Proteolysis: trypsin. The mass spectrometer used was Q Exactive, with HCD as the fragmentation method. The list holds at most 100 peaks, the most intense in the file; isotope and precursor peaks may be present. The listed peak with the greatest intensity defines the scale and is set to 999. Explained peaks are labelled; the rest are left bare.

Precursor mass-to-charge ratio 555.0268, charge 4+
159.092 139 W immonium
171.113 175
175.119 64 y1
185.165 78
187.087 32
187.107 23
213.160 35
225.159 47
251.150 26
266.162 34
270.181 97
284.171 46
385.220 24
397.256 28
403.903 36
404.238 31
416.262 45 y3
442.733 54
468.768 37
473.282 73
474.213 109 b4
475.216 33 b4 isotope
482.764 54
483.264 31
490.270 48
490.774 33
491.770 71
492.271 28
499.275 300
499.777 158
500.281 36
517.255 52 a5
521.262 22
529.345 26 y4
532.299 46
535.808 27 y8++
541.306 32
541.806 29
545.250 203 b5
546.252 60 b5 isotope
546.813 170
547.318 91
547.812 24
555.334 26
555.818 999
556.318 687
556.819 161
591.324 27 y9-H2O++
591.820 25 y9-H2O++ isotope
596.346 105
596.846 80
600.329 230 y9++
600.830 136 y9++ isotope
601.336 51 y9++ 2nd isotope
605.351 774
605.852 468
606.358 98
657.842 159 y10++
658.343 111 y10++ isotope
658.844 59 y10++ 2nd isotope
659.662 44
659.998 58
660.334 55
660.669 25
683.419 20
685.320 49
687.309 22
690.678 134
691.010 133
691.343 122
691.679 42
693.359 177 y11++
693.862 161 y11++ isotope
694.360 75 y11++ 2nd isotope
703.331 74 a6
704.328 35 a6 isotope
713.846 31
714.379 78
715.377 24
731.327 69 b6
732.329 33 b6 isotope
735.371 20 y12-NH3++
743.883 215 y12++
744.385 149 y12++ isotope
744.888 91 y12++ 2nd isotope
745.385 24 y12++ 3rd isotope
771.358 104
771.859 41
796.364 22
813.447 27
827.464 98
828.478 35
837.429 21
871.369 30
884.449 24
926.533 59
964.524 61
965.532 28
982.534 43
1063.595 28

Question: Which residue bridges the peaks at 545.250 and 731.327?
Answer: The gap comes to 186.077. The residue that fits is tryptophan (W), residue mass 186.079.

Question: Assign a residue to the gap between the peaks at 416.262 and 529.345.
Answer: Spacing 113.083 -> leucine or isoleucine (L/I), residue mass 113.084.

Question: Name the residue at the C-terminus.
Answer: R (arginine).

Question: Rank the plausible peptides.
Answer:
* RMGEAWTADEREQQLIQR - 99%